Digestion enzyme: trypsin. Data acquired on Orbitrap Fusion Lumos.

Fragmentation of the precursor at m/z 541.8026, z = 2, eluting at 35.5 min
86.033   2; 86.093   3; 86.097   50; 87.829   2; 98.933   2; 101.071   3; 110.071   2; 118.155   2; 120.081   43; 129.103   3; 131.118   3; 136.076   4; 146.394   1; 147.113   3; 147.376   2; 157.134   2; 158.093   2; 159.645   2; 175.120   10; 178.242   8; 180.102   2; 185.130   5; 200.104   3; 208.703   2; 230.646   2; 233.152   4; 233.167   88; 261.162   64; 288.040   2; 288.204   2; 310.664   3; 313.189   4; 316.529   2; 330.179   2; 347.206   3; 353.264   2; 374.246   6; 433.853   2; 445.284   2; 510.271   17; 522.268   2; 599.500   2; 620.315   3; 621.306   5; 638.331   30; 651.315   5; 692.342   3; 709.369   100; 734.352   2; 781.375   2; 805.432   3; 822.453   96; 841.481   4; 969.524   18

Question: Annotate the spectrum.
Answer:
mz,ion
86.097,immonium L/I
101.071,immonium Q
120.081,immonium F
136.076,immonium Y
157.134,internal IA-CO
158.093,y1-NH3
175.120,y1
185.130,internal IA
200.104,internal AQ
233.167,a2
261.162,b2
310.664,y5-H2O^2
313.189,internal IAQ
330.179,y3-NH3
347.206,y3
374.246,b3
445.284,b4
510.271,y4
620.315,y5-H2O
621.306,y5-NH3
638.331,y5
692.342,y6-NH3
709.369,y6
805.432,y7-NH3
822.453,y7
969.524,y8

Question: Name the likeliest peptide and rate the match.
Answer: LFIAQYTAR
Match probability: 0.99
Alternatives: nothing close

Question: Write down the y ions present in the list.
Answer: y1, y3, y4, y5, y6, y7 and y8.